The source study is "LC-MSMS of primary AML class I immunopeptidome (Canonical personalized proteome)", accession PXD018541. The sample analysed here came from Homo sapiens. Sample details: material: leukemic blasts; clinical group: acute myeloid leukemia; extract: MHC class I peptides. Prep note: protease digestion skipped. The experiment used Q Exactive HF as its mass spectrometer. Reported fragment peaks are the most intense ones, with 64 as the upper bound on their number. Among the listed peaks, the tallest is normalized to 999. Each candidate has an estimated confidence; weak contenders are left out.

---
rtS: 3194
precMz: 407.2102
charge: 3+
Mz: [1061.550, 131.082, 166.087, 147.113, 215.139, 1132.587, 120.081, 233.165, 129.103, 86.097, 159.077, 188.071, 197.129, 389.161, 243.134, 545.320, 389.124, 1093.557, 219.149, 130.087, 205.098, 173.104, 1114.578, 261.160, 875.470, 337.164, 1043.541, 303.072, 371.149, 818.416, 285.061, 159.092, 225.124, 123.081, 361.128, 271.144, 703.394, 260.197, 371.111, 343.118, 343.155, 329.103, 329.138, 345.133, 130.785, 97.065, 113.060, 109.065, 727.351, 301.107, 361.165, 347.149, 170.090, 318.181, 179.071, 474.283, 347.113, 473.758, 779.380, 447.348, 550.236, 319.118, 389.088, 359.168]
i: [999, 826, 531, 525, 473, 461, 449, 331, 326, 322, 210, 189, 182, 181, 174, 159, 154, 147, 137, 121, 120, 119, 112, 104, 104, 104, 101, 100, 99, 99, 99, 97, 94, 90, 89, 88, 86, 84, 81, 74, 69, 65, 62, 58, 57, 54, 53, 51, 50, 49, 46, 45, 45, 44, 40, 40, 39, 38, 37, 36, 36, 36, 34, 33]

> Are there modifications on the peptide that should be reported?
Negative.

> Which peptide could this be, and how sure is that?
  SASRDGTARLW | firm

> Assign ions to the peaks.
1061.550 [y9], 131.082 [a2], 1132.587 [y10], 86.097 [imm L/I], 159.077 [b2], 545.320 [y4], 205.098 [y1], 1114.578 [y10-H2O], 1043.541 [y9-H2O], 818.416 [y7], 159.092 [imm W], 703.394 [y6], 318.181 [y2], 474.283 [y3], 359.168 [internal SRD]

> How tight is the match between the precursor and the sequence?
The error is -1.4 ppm relative to the theoretical m/z of 407.2108.

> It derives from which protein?
Proteasomal ATPase-associated factor 1 (PAAF1, Q9BRP4), residues 193 to 203.

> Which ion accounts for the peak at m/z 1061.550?
The peak at m/z 1061.550 belongs to y9, i.e. the last 9 residues (SRDGTARLW), charge 1+.

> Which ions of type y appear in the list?
y1, y2, y3, y4, y6, y7, y9 and y10.